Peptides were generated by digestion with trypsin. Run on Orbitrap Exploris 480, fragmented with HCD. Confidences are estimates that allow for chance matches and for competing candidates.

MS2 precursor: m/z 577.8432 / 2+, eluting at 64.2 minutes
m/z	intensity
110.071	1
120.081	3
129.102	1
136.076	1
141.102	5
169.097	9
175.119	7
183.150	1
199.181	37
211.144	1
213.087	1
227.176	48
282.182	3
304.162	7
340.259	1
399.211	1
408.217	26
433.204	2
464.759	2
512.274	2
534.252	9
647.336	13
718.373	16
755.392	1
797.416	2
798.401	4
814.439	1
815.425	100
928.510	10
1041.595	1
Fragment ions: y1 +R = 175.119, y2 +E = 304.162, y3 +E = 433.204, y4 +T = 534.252, y5 +L = 647.336, y6 +A = 718.373, y7 +P = 815.425, y7^2 = 408.217, y8 +I = 928.510, y8^2 = 464.759, y9 +L = 1041.595, b2 +LL = 227.176, b3 +I = 340.259, y7-18 = 797.416, y7-17 = 798.401, y7-18^2 = 399.211, a2 = 199.181, internal-PA-28 = 141.102, internal-PA = 169.097, internal-IP-28 = 183.150, internal-IP = 211.144, internal-IPA = 282.182, internal-PALTE = 512.274
Assignment: LLIPALTEER
Conf.: 99%
Other candidates: none close
Modifications: none
Formula: C52H91N13O16
Calculated monoisotopic mass: 1153.6707 Da
Error: +1.0 ppm
Backbone bonds with an ion: 9 of 9
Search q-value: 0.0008
Measured neutral mass: 1153.672 Da